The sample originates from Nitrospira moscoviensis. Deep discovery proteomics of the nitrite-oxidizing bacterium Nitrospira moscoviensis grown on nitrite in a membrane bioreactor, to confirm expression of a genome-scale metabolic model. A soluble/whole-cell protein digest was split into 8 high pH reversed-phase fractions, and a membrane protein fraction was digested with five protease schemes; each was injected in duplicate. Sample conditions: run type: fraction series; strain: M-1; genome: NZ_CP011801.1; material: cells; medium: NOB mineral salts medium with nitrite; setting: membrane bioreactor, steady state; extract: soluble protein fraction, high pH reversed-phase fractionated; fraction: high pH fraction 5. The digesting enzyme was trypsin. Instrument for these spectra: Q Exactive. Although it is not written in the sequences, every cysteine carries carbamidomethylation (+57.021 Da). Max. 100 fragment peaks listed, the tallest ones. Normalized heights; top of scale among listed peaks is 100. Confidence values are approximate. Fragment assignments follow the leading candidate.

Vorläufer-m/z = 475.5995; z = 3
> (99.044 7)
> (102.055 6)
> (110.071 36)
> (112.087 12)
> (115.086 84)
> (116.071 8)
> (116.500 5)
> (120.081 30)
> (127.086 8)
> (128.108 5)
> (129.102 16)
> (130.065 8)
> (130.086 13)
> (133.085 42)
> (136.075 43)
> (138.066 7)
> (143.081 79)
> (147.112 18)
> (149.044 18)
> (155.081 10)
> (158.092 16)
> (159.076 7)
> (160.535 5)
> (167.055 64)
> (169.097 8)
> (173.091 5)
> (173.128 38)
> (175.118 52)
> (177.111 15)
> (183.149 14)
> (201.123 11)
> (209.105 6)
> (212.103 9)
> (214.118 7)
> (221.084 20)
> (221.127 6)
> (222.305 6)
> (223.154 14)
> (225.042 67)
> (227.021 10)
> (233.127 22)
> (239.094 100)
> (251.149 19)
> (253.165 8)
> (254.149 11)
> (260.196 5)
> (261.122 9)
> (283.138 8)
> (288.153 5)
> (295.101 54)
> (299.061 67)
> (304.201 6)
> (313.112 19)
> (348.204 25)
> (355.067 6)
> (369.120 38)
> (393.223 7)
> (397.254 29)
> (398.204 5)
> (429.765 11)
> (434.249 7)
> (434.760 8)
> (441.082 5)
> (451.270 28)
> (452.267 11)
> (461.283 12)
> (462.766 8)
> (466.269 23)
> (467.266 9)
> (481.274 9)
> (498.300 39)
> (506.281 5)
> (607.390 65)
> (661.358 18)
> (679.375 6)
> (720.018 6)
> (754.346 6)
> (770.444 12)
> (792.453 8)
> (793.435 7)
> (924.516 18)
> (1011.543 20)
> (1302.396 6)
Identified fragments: 147.112: y1; 260.196: y2; 397.254: y3; 607.390: y5; 304.201: y5^2; 770.444: y6; 434.249: y7^2; 924.516: y8; 462.766: y8^2; 1011.543: y9; 506.281: y9^2; 143.081: b2; 214.118: b3; 129.102: y1-H2O; 130.086: y1-NH3; 283.138: b4-H2O; 115.086: a2; 288.153: int SLS; 348.204: int PIH; 461.283: int PIHI; 110.071: immonium H; 136.075: immonium Y
Assignment: AAASLSGPYPIHIK
P(correct): 0.99
Other possibilities: none
PTMs: none
Precursor mass error: -4.0 ppm
Matched intensity: 32%
Bonds covered: 10 of 13
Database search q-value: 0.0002
Protein: Alanine racemase (alr, A0A0K2GBC5)
Position in protein: 119-132